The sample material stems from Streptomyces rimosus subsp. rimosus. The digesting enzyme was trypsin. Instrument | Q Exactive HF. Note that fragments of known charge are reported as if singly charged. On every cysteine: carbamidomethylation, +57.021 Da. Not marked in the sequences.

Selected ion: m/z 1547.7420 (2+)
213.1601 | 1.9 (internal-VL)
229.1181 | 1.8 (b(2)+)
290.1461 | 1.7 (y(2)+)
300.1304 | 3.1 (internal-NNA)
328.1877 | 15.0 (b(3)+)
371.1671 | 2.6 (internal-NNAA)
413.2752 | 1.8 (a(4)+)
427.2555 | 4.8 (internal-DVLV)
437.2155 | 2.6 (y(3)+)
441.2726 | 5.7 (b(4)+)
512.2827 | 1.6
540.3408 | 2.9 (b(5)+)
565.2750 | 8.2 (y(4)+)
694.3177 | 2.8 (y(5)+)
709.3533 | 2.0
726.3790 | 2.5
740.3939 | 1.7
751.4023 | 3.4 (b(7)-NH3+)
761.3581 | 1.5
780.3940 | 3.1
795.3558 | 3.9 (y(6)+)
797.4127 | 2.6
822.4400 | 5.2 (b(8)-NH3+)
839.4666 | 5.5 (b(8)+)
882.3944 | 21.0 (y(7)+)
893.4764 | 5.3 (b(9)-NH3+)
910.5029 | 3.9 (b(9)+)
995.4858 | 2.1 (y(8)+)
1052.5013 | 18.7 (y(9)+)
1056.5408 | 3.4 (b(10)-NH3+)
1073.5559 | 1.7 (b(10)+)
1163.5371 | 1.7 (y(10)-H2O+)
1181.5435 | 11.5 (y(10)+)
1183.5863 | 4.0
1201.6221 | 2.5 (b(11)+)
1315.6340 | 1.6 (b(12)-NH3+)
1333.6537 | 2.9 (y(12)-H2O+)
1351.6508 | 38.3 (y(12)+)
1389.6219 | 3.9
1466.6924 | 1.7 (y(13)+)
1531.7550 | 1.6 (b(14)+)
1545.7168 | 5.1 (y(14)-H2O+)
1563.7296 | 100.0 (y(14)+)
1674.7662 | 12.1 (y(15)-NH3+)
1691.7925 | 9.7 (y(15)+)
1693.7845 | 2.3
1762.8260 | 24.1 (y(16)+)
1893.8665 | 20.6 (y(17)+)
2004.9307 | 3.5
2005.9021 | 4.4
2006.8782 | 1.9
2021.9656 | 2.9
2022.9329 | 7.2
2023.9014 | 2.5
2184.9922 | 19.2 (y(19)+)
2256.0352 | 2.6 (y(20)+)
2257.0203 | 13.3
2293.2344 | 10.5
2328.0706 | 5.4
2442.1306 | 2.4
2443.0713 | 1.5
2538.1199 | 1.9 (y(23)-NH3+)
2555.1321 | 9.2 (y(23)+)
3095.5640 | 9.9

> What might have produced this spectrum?
IDVLVNNAAYQMAQPDGIEGISTEQFDR
Estimated confidence: 99%